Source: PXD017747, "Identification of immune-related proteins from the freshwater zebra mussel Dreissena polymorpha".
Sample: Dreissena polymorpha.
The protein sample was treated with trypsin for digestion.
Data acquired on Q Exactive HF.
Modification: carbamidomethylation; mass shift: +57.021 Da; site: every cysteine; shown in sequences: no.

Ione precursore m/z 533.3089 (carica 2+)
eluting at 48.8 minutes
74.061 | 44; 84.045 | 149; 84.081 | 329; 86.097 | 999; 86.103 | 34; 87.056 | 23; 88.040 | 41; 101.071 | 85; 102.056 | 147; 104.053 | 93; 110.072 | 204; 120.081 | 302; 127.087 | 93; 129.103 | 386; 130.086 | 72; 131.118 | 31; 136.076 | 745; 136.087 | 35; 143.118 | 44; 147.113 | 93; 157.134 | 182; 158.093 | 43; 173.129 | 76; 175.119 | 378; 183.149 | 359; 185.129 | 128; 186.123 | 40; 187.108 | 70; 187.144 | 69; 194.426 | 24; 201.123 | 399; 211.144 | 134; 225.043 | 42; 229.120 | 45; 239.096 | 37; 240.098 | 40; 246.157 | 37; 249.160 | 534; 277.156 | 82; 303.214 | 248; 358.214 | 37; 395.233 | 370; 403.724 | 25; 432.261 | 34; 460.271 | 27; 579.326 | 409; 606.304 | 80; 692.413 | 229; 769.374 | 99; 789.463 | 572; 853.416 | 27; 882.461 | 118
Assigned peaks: {"y1 +R": 175.119, "y2 +K": 303.214, "y3 +E": 432.261, "y4 +F": 579.326, "y5 +L": 692.413, "y6 +P": 789.463, "y6^2": 395.233, "b2 +YL": 277.156, "y1-NH3": 158.093, "a2": 249.160, "internal LP-CO": 183.149, "internal LP": 211.144, "internal PLF": 358.214, "Imm-E-H2O": 84.045, "Imm-K-NH3": 84.081, "Imm-L/I": 86.097, "Imm-E": 102.056, "Imm-F": 120.081, "Imm-Y": 136.076}
Interpretation: YLPLFEKR
Probability correct: 99%
PTMs: none
Formula: C52H80N12O12
Mass error: +1.3 ppm
Explained intensity: 68%
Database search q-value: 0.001
Taxon: Dreissena polymorpha
Observed mass: 1064.603 Da